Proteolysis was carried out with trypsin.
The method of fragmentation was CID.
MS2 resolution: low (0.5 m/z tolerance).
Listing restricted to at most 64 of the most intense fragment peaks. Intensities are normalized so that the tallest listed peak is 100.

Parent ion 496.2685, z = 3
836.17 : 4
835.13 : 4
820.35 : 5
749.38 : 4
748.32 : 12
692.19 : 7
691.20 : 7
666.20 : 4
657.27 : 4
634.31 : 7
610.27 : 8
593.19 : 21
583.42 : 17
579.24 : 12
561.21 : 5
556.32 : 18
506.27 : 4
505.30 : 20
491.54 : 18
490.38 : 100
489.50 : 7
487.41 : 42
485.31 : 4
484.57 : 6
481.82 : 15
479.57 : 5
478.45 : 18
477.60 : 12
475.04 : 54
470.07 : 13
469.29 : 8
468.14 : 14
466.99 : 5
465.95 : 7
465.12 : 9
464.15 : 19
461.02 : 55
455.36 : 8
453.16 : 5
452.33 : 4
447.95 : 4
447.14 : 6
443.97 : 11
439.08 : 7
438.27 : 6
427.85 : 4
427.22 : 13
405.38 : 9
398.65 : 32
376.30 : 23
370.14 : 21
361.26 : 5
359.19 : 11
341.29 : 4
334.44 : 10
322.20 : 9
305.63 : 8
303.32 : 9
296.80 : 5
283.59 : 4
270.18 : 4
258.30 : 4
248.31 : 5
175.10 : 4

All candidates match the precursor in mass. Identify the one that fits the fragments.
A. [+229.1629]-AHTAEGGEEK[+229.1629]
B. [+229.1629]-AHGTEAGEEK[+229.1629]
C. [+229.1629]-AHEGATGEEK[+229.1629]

A ([+229.1629]-AHTAEGGEEK[+229.1629]).

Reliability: 99%
Fragment annotation:
  376.30 y1 +K[+229.1629]
  505.30 y2 +E
  634.31 y3 +E
  748.32 y5 +GG
  475.04 y7++ +AE
  438.27 b2 +[+229.1629]-AH
  610.27 b4 +TA
  370.14 b5++ +E
  398.65 b6++ +G
  427.22 b7++ +G
  556.32 b9++ +EE
  359.19 y1-NH3
  490.38 p-H2O+++
  506.27 y2 isotope
  749.38 y5 isotope